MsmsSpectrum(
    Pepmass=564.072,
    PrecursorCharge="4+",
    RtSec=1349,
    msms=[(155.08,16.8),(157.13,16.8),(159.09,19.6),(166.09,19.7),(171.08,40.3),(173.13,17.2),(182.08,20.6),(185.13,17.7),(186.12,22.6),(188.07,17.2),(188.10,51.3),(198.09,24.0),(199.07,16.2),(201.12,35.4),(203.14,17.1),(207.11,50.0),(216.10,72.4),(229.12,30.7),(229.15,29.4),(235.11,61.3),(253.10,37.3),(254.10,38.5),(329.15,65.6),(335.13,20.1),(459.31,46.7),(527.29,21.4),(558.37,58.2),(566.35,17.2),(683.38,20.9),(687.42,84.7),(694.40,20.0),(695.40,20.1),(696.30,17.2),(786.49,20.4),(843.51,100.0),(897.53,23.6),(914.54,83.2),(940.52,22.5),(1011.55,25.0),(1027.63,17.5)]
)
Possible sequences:
- NTASGLKPGATVEIAGVEVGRVK | probable, 90%
PTMs: none
Formula: C97H169N29O32
Calculated mass: 2252.2488 Da
Matched intensity: 56%
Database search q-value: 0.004
Measured neutral mass: 2252.259 Da
Peptide ends: one end was not made by the enzyme
Matched peaks:
* 459.31 = y4
* 558.37 = y5
* 687.42 = y6
* 786.49 = y7
* 843.51 = y8
* 914.54 = y9
* 1027.63 = y10
* 216.10 = b2
* 229.15 = y2-NH3
* 897.53 = y9-NH3
* 198.09 = b2-H2O
* 199.07 = b2-NH3
* 188.10 = a2
* 155.08 = PG internal
* 157.13 = IA-CO internal
* 173.13 = TV-CO internal
* 185.13 = IA internal
* 201.12 = TV internal
* 229.12 = VE internal

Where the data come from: Biological source: Nitrospira moscoviensis. Sample conditions: strain: M-1; genome: NZ_CP011801.1; material: cells; medium: NOB mineral salts medium with nitrite; setting: membrane bioreactor, steady state; extract: membrane protein fraction (DDM solubilised). Peptides were generated by digestion with chymotrypsin. Mass spectrometer used: Q Exactive.